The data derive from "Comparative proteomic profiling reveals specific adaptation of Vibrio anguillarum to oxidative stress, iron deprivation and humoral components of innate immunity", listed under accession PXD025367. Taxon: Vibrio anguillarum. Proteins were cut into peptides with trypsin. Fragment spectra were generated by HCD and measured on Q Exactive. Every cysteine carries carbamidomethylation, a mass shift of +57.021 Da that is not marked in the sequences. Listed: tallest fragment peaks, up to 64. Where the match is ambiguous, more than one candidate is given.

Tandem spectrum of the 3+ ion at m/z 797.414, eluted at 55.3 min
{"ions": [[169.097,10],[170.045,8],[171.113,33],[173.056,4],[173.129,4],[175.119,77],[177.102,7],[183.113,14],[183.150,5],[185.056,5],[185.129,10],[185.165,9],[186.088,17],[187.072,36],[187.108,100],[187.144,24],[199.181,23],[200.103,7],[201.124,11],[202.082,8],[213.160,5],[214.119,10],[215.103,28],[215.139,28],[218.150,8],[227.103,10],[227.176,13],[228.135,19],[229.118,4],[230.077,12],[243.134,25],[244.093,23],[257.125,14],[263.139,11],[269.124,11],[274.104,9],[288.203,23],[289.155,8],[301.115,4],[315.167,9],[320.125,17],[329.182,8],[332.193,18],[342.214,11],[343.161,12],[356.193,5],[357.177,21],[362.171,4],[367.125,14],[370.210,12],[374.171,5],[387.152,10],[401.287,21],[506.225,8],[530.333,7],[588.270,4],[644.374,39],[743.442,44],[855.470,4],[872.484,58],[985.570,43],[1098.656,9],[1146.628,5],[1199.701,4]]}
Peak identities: 171.11 is b2 | 175.12 is y1 | 228.14 is b3 | 274.10 is int GES | 288.20 is y2 | 301.12 is int DNA | 329.18 is a4 | 343.16 is int EVN | 357.18 is b4 | 362.17 is int FVD | 401.29 is y3 | 530.33 is y4 | 644.37 is y5 | 743.44 is y6 | 872.48 is y7 | 985.57 is y8 | 1098.66 is y9 | 1199.70 is y10
Likeliest peptide: GLGESSNFVDNATLIEVNEILR [high]
Elemental formula: C103H168N28O37; Explained intensity: 41%; Cleavages seen: 13 of 21; From protein: Ketol-acid reductoisomerase (NADP(+)) (ilvC, A0ABR9Z3U1); Location: 448-469; Residues the ladder does not order: G1-L2, S5-A12